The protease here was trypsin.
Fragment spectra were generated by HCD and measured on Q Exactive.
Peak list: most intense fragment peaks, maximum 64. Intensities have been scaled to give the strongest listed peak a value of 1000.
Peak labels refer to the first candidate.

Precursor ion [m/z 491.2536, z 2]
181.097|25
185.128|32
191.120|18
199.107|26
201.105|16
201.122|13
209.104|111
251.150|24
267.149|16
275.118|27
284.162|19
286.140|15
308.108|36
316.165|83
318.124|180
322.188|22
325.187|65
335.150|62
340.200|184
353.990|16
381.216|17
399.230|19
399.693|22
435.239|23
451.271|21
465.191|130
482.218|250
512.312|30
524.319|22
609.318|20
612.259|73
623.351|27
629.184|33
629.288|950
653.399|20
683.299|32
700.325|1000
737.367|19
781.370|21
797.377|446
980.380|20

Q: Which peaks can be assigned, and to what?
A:
335.150 → y2 +C(cam)R
482.218 → y3 +F
629.288 → y4 +F
700.325 → y5 +A
797.377 → y6 +P
185.128 → b2 +AL
318.124 → y2-NH3
465.191 → y3-NH3
612.259 → y4-NH3
683.299 → y5-NH3
308.108 → int(FC(cam))
316.165 → int(PAF)

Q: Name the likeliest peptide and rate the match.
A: ALPAFFC(cam)R (0.99)